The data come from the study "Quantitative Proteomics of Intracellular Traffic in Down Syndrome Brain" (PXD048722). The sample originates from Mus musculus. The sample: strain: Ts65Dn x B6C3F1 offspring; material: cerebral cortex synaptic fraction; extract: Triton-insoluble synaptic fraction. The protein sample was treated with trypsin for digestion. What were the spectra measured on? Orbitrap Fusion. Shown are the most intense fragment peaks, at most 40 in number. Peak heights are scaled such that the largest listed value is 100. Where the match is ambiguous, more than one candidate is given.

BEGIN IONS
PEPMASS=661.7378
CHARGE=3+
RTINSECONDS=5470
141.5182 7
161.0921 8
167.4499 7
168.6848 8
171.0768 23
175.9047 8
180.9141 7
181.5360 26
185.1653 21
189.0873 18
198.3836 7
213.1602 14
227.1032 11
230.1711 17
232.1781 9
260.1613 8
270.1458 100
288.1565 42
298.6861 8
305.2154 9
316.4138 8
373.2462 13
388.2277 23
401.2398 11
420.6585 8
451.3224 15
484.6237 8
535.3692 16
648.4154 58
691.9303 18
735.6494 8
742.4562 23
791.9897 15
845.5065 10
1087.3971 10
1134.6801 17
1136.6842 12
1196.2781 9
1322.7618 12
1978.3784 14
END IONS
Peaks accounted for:
y1 +K[TMTpro]: 451.3224
y4 2+ +SVK[TMTpro]: 535.3692
y6 2+ +PE: 648.4154
y7 2+ +S: 691.9303
y8 2+ +T: 742.4562
y9 2+ +V: 791.9897
b2 +TS: 189.0873
b3 +V: 288.1565
b4 +I: 401.2398
b2-H2O: 171.0768
b3-H2O: 270.1458
a2: 161.0921
a3: 260.1613
a4: 373.2462
internal-VI-CO: 185.1653
internal-VI: 213.1602
internal-PE: 227.1032
internal-PESVK[TMTpro]: 845.5065
cleaved tag: 305.2154
Putative peptide: TSVIVTSPESVK[TMTpro]K[TMTpro] [almost certain, 99%]
Modified residues: a TMTpro tag on K12 and a TMTpro tag on K13
Elemental formula: C76[13C]14H157N17[15N]4O27
Cleavages seen: 8 of 12
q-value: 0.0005
From protein: Cholesterol 24-hydroxylase (Cyp46a1, Q9WVK8)
Position in protein: 83-95
Observed mass: 1982.192 Da
Residues whose order the peaks leave open: T1-S2, P8-E9, S10-K12